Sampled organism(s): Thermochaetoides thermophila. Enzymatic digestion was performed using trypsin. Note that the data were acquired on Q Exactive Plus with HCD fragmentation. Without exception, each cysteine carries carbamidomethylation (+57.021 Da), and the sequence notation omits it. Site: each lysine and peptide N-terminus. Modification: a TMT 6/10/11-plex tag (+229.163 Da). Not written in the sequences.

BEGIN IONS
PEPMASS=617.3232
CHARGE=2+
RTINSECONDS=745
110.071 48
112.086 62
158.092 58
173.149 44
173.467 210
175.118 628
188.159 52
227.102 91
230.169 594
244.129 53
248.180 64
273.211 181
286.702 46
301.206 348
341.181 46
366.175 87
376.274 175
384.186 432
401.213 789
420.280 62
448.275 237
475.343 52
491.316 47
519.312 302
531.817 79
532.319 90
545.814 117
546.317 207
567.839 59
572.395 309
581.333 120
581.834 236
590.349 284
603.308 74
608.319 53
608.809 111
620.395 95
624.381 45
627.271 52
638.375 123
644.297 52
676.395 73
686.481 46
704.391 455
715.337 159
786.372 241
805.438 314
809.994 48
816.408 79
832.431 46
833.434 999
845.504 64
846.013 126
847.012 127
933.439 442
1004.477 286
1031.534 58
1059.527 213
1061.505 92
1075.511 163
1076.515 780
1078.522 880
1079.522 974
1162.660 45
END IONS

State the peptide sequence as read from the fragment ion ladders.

The neutral mass calculated from the precursor m/z 617.3232 and charge 2+ is 1232.632 Da.

From the C-terminus, the y series, with water plus one proton (19.018) as its origin:
y1 175.118: +156.100 = R
y3 401.213: +226.095 = possibly E + P (order not shown)
y5 644.297: +243.084 = possibly D + Q, or E + N, or G + W (order not shown)
y6 715.337: +71.040 = A
y7 786.372: +71.035 = A
y8 933.439: +147.067 = F
Beyond the last y ion, up to the whole peptide (MH+): 300.20 = A with the terminal +229.16

The b-ion series, read from the N-terminus, with a start of 1.007 (one proton):
b1 301.206: +300.199 = A with the terminal +229.16
b2 448.275: +147.069 = F
b3 519.312: +71.037 = A
b4 590.349: +71.037 = A
b5 704.391: +114.042 = N
b6 833.434: +129.043 = E
b8 1059.527: +226.093 = possibly E + P (order not shown)
Gap from the last b ion to MH+ - H2O: 156.10 = R

What the steps support is AFAANE{226.093}R; they leave the rest open.

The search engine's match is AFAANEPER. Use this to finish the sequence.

PE accounts for the 226.093 gap (calc. 226.095).
Calculated mass 1232.635 Da; observed 1232.632 Da.

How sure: 0.99
Fragment matches: b6 (833.434), y3 (401.213), y1 (175.118), cleaved tag (230.169), b5 (704.391), y8 (933.439), y3-17 (384.186), b1 (301.206), a6 (805.438), b3 (519.312), b4 (590.349), y7 (786.372), b2 (448.275), b8 (1059.527), a1 (273.211), y6 (715.337), precursor-17^2 (608.809), internal EP (227.102), b6-17 (816.408), a5 (676.395), a2 (420.280), imm. R-17 (112.086), y1-17 (158.092), a8 (1031.534), precursor-18^2 (608.319), y5 (644.297), y5-17 (627.271), a3 (491.316)